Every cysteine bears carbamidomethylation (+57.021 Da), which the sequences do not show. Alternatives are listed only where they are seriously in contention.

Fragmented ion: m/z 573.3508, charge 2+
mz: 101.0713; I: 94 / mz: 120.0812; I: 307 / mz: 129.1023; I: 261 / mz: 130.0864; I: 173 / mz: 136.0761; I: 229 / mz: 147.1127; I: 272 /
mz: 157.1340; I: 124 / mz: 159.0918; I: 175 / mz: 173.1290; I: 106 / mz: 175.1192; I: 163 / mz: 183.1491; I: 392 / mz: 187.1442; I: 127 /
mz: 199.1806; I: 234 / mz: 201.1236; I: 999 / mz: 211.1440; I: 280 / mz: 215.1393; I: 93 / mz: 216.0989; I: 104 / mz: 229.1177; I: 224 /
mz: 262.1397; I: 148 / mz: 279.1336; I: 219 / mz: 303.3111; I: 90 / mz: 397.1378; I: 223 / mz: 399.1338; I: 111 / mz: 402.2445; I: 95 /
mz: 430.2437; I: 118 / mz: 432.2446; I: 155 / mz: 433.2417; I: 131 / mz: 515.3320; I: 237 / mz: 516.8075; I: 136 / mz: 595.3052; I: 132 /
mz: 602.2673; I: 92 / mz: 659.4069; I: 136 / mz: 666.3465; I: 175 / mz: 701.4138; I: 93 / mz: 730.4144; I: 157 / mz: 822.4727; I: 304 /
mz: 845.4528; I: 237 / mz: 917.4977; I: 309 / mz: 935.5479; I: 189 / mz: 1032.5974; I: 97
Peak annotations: 129.10 y1-18, 130.09 y1-17, 136.08 imm. Y, 147.11 y1, 183.15 a2, 187.14 internal LT-28, 201.12 y2-17, 211.14 b2, 215.14 internal LT, 216.10 internal TN, 433.24 y4, 516.81 y9^2, 659.41 y6, 822.47 y7, 935.55 y8, 1032.60 y9
Assignment: LPLYLLTNAK [99%]
Precursor error: +1.3 ppm
Intensity explained: 49%
Neutral mass: 1144.687 Da
Order not fixed by the main ion series: T7-A9

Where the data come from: Digested with trypsin. Fragmentation used: HCD.